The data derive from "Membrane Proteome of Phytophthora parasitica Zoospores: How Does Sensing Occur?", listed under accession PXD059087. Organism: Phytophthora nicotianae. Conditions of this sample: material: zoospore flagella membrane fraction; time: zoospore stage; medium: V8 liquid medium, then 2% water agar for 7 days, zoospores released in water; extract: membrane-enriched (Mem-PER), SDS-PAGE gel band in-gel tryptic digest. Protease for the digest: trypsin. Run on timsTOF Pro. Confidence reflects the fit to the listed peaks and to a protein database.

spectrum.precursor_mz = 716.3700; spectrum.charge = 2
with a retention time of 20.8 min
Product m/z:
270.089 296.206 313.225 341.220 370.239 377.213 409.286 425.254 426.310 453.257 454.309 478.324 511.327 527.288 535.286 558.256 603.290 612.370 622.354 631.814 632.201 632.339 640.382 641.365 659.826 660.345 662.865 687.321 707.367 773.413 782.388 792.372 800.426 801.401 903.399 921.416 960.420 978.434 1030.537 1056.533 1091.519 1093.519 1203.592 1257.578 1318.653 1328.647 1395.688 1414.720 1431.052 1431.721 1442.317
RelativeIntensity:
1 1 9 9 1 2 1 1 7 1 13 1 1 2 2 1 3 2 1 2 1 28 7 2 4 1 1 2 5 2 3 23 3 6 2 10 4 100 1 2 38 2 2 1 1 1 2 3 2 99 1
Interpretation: LGGLIGQ(+0.98)C(+57.02)PGTTTR
Est. probability: 0.99
Elemental formula: C59H102N18O21S
Theoretical neutral mass: 1430.7188 Da
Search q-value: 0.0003
Measured neutral mass: 1430.725 Da
Assignments:
377.213  y3
535.286  y5
632.339  y6
792.372  y7
921.416  y8
978.434  y9
1091.519  y10
1318.653  y13
659.826  y13++
341.220  b4
454.309  b5
511.327  b6
903.399  y8-H2O
960.420  y9-H2O
622.354  b7-H2O
782.388  b8-H2O
313.225  a4
426.310  a5
707.367  precursor-H2O++